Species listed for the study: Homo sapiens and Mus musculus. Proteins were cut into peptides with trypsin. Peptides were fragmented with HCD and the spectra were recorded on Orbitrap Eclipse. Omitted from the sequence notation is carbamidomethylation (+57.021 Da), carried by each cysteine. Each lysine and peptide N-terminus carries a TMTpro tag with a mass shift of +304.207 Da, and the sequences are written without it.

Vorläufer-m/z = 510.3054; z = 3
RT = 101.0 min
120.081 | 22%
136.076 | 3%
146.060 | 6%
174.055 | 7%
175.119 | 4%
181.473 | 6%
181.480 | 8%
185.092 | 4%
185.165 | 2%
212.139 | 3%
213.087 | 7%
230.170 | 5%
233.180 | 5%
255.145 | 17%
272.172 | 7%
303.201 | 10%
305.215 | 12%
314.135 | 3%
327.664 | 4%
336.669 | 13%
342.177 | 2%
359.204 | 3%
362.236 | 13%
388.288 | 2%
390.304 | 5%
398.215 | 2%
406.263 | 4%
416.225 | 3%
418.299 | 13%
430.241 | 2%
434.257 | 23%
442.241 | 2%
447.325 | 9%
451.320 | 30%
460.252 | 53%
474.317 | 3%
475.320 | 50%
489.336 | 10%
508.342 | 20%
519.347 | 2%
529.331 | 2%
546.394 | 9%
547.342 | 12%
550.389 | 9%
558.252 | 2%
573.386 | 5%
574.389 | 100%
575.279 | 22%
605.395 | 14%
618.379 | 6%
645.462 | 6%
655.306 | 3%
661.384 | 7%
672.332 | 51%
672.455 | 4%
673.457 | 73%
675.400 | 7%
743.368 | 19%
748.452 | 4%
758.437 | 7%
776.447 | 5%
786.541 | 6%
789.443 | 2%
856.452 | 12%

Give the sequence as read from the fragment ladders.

Precursor record: m/z 510.3054 | charge 3+ | neutral mass 1527.894 Da.

Reading the y ions from the C-terminus, with water plus a proton (19.018) as the start:
y1 175.119: +156.101 = R
y2 272.172: +97.053 = P
y3 359.204: +87.032 = S
y4 460.252: +101.048 = T
y5 575.279: +115.027 = D
y6 672.332: +97.053 = P
y7 743.368: +71.036 = A
y8 856.452: +113.084 = L/I
From the last y ion up to MH+: 672.45 = a gap of unknown composition

Stepping through the b ions from the N-terminus, beginning from a proton (1.007):
b1 362.236: +361.229 = G with the terminal +304.21
b2 475.320: +113.084 = L/I
b3 574.389: +99.069 = V
b4 673.457: +99.068 = V
b5 786.541: +113.084 = L/I

The matched peptide reads GLVVIAPDTSPR and has a calculated mass of 1527.895 Da. The mass differences alone cannot distinguish L from I.

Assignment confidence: secure
Ion assignments: 175.119 [y1]; 185.092 [internal SP]; 213.087 [internal PD]; 255.145 [y2-NH3]; 272.172 [y2]; 305.215 [tag ion]; 314.135 [internal PDT]; 327.664 [y6-H2O^2]; 336.669 [y6^2]; 342.177 [y3-NH3]; 359.204 [y3]; 362.236 [b1]; 442.241 [y4-H2O]; 447.325 [a2]; 460.252 [y4]; 475.320 [b2]; 546.394 [a3]; 558.252 [y5-NH3]; 574.389 [b3]; 575.279 [y5]; 645.462 [a4]; 655.306 [y6-NH3]; 672.332 [y6]; 673.457 [b4]; 743.368 [y7]; 786.541 [b5]; 856.452 [y8]